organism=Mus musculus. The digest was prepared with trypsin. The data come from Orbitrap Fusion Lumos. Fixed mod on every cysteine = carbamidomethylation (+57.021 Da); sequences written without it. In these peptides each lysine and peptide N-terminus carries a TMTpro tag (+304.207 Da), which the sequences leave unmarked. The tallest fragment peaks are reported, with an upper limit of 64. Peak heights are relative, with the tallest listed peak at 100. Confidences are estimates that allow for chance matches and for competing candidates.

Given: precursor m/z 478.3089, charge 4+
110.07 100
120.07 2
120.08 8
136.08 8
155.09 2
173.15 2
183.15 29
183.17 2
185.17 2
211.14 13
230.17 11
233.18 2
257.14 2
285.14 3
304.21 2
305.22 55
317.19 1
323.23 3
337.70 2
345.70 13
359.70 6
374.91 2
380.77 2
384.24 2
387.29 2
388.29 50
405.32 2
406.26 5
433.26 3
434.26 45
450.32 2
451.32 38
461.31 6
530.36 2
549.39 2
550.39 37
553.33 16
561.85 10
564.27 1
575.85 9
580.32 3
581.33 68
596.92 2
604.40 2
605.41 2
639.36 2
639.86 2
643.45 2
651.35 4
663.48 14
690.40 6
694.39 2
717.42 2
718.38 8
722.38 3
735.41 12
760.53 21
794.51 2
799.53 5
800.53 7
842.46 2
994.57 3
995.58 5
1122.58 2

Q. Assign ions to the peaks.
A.
immonium H: 110.07
immonium F: 120.08
int(PL-CO): 183.15
int(PL): 211.14
int(FH-CO): 257.14
int(FH): 285.14
whole tag: 305.22
b_3^2: 359.70
y_4^2: 380.77
b_4^3: 384.24
a_1: 406.26
b_1: 434.26
y_1: 451.32
y_2: 550.39
a_2: 553.33
b_4^2: 575.85
b_2: 581.33
y_5^2: 596.92
int(KPL): 643.45
y_3: 663.48
a_3: 690.40
b_3: 718.38
y_4: 760.53

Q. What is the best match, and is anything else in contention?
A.
- EFHKPLVK | near certain, 99%

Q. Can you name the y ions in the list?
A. y1, y2, y3, y4 and y5.